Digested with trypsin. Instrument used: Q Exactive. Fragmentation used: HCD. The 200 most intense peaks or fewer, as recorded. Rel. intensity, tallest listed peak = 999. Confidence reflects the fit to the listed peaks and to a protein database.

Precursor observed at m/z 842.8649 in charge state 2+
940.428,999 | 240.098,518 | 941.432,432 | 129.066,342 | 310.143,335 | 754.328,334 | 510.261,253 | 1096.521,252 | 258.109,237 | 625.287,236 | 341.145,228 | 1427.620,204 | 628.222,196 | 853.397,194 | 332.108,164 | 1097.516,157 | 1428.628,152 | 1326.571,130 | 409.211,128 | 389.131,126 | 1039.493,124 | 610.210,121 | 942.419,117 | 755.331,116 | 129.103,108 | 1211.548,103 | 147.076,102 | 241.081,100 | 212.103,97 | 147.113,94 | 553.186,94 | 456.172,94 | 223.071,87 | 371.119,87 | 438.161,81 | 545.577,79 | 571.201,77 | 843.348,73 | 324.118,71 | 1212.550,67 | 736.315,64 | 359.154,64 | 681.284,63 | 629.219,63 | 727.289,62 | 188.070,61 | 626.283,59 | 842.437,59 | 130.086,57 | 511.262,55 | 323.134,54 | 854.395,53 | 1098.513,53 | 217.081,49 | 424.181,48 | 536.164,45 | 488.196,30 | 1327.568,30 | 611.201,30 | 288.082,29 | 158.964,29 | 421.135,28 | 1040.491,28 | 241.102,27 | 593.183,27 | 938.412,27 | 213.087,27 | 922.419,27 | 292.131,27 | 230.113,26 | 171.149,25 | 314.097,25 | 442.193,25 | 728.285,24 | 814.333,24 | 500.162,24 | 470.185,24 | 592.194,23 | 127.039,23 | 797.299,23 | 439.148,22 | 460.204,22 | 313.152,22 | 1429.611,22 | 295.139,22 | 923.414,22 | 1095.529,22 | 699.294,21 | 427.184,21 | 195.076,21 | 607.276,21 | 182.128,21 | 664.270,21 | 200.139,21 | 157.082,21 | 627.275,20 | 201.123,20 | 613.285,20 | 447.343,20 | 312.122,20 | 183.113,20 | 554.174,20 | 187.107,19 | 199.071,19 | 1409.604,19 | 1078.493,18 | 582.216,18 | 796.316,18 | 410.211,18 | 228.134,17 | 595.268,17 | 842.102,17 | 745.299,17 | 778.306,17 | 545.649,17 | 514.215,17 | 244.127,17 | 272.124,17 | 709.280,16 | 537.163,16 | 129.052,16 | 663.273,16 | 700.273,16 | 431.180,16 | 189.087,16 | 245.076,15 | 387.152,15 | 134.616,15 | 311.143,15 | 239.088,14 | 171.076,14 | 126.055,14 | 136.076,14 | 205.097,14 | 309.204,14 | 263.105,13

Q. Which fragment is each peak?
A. 147.113 [y1]; 310.143 [y2]; 409.211 [y3]; 510.261 [y4]; 625.287 [y5]; 754.328 [y6]; 853.397 [y7]; 940.428 [y8]; 1039.493 [y9]; 1096.521 [y10]; 1211.548 [y11]; 1326.571 [y12]; 1427.620 [y13]; 258.109 [b2]; 359.154 [b3]; 745.299 [b7]; 129.103 [y1-H2O]; 130.086 [y1-NH3]; 292.131 [y2-H2O]; 607.276 [y5-H2O]; 736.315 [y6-H2O]; 922.419 [y8-H2O]; 1409.604 [y13-H2O]; 240.098 [b2-H2O]; 241.081 [b2-NH3]; 341.145 [b3-H2O]; 456.172 [b4-H2O]; 571.201 [b5-H2O]; 628.222 [b6-H2O]; 727.289 [b7-H2O]; 230.113 [a2]; 183.113 [internal-TV-H2O]; 187.107 [internal-VS]; 189.087 [internal-TD-CO]; 199.071 [internal-TD-H2O]; 201.123 [internal-TV]; 217.081 [internal-TD]; 244.127 [internal-GVS]; 245.076 [internal-ED]; 263.105 [internal-VM[+31.9898]]; 272.124 [internal-DGV]; 288.082 [internal-DDG]; 314.097 [internal-TDD-H2O]; 332.108 [internal-TDD]; 387.152 [internal-DDGV]; 389.131 [internal-TDDG]; 431.180 [internal-SVED]; 241.102 [b2-H2O+i]; 311.143 [y2+i]; 410.211 [y3+i]; 511.262 [y4+i]; 755.331 [y6+i]; 854.395 [y7+i]; 923.414 [y8-H2O+i]; 941.432 [y8+i]; 1040.491 [y9+i]; 1097.516 [y10+i]; 1098.513 [y10+2i]; 1212.550 [y11+i]; 1327.568 [y12+i]; 1428.628 [y13+i]

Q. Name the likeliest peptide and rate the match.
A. EQTDDGVSVEDTVM[+31.9898]K
ID confidence: 90%
Next best: none found